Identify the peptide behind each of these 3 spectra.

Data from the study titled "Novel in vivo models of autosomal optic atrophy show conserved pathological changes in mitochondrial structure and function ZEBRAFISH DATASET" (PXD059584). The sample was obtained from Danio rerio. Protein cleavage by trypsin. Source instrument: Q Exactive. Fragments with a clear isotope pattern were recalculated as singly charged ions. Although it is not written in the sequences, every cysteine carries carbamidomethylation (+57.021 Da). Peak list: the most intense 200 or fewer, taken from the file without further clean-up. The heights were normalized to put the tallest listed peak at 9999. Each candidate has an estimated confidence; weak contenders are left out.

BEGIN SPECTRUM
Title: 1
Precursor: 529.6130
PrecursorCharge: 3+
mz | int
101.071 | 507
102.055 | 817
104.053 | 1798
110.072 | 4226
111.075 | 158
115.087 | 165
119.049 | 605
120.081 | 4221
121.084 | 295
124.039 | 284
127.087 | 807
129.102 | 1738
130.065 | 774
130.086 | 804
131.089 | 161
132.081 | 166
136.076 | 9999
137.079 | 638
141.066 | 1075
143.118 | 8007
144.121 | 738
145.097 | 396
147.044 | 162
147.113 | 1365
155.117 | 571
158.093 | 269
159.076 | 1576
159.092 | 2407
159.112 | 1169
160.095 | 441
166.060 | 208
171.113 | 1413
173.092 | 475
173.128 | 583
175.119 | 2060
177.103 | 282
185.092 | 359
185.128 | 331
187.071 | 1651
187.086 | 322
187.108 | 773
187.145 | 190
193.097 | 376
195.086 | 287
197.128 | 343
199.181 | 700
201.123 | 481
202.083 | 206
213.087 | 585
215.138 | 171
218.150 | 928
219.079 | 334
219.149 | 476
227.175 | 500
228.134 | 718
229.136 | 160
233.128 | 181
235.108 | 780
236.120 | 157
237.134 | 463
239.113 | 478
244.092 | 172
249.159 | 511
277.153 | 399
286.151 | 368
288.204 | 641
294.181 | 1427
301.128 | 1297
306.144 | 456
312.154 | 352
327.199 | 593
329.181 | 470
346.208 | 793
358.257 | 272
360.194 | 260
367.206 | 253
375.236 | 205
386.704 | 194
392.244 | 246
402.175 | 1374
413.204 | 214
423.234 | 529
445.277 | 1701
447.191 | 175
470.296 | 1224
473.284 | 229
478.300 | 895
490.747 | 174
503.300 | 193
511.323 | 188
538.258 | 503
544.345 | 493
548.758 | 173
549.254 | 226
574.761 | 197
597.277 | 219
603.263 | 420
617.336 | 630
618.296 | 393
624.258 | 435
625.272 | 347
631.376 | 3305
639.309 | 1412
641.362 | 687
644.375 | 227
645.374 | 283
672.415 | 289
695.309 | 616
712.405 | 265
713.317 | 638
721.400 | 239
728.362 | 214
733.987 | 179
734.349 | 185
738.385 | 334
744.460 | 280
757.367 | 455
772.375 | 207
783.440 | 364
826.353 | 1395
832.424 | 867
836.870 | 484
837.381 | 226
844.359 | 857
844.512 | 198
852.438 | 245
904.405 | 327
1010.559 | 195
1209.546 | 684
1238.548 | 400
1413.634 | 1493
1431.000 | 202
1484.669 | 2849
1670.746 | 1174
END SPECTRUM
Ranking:
- KVEIM(+15.99)ADAAYAIFK as its M+1 isotope (85%)
Modified residues: oxidation on M5; Backbone bonds with an ion: 8 of 13; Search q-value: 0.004; Protein's organism: Danio rerio
Interpreted peaks:
- 147.113: y1
- 294.181: y2
- 478.300: y4
- 641.362: y5
- 712.405: y6
- 783.440: y7
- 470.296: b4
- 617.336: b5
- 129.102: y1-H2O
- 130.086: y1-NH3
- 277.153: y2-NH3
- 306.144: AAY internal
- 447.191: IM(+15.99)AD internal
- 102.055: imm E
- 104.053: imm M
- 120.081: imm F
- 136.076: imm Y
- 121.084: imm F 13C
- 131.089: y1-NH3 13C
- 137.079: imm Y 13C

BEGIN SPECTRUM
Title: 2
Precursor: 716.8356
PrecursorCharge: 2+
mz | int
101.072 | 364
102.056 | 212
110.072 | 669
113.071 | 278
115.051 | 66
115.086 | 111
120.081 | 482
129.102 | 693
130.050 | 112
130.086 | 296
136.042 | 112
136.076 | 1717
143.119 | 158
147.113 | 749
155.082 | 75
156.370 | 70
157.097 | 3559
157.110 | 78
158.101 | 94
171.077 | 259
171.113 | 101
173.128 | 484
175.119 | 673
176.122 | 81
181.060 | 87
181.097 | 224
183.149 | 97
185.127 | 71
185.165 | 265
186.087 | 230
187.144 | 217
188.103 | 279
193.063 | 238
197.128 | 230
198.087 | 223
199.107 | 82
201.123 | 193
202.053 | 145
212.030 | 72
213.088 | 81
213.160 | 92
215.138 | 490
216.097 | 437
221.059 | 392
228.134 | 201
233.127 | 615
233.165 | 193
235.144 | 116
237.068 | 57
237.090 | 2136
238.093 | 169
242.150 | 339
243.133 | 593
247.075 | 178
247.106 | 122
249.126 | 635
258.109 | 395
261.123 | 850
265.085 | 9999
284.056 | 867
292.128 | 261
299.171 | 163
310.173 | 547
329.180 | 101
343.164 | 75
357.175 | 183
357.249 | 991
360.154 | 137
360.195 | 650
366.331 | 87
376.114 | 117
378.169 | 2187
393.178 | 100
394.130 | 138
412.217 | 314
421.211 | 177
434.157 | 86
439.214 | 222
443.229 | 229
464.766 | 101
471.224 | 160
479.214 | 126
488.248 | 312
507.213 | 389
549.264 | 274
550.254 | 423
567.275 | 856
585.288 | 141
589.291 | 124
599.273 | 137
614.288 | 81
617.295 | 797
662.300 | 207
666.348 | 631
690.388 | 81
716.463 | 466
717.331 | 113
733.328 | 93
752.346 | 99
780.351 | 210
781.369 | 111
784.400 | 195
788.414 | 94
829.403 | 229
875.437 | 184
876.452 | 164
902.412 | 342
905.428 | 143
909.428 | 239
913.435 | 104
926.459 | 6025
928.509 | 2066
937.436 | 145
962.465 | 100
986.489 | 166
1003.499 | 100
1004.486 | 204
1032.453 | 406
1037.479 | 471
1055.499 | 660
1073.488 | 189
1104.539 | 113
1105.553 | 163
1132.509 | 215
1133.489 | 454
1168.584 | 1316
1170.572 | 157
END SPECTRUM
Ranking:
- TM(+31.99)LEPYVQEYK (90%)
Modified residues: dioxidation on M2; Backbone bonds with an ion: 9 of 10; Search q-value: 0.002; Protein's organism: Danio rerio
Interpreted peaks:
- 147.113: y1
- 310.173: y2
- 439.214: y3
- 567.275: y4
- 666.348: y5
- 829.403: y6
- 926.459: y7
- 1055.499: y8
- 1168.584: y9
- 265.085: b2
- 378.169: b3
- 507.213: b4
- 129.102: y1-H2O
- 130.086: y1-NH3
- 421.211: y3-H2O
- 549.264: y4-H2O
- 550.254: y4-NH3
- 909.428: y7-NH3
- 1037.479: y8-H2O
- 247.075: b2-H2O
- 360.154: b3-H2O
- 237.090: a2
- 479.214: a4
- 215.138: LE-CO internal
- 228.134: VQ internal
- 233.127: PY-CO internal
- 243.133: LE internal
- 258.109: QE internal
- 261.123: PY internal
- 357.175: VQE internal
- 488.248: PYVQ internal
- 617.295: PYVQE internal
- 780.351: PYVQEY internal
- 101.072: imm Q
- 102.056: imm E
- 136.076: imm Y
- 238.093: a2 13C

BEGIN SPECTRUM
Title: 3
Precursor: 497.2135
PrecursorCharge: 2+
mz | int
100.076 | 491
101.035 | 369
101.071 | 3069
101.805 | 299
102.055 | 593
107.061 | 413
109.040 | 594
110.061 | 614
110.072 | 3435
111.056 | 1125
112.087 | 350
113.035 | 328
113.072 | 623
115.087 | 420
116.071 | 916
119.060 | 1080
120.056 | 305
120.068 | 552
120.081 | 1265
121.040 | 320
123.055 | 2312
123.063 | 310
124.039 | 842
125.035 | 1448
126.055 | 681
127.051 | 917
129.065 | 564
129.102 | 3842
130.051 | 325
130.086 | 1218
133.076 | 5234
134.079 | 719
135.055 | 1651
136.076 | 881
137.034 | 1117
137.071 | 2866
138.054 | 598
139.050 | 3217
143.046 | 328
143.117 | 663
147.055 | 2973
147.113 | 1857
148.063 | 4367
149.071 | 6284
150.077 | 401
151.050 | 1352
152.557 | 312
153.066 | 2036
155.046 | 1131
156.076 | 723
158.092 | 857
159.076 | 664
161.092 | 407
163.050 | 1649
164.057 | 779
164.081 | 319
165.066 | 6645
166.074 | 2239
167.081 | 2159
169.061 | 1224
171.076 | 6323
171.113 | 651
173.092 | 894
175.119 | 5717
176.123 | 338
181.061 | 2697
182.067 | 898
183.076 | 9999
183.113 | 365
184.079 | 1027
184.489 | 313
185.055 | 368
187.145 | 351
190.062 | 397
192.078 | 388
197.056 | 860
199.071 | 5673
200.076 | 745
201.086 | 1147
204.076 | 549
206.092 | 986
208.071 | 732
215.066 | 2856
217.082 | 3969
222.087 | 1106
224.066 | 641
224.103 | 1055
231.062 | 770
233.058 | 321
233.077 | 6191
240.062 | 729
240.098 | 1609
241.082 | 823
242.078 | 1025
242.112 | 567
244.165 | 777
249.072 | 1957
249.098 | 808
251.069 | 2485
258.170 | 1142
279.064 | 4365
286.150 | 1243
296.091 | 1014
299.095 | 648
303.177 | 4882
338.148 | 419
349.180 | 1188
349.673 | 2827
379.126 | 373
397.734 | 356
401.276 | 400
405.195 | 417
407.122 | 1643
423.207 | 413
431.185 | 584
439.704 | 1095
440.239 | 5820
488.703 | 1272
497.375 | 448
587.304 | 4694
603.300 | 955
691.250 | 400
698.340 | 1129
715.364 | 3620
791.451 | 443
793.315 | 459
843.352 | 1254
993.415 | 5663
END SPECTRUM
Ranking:
- DM(+31.99)QFHQR (90%)
Modified residues: dioxidation on M2; Backbone bonds with an ion: 6 of 6; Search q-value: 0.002; Protein's organism: Danio rerio
Interpreted peaks:
- 175.119: y1
- 303.177: y2
- 440.239: y3
- 587.304: y4
- 715.364: y5
- 439.704: y6^2
- 279.064: b2
- 407.122: b3
- 691.250: b5
- 158.092: y1-NH3
- 286.150: y2-NH3
- 423.207: y3-NH3
- 698.340: y5-NH3
- 349.673: y5-NH3^2
- 431.185: y6-NH3^2
- 251.069: a2
- 379.126: a3
- 488.703: prec-NH3^2
- 993.415: prec
- 101.071: imm Q
- 110.072: imm H
- 112.087: imm R-NH3
- 120.081: imm F
- 176.123: y1 13C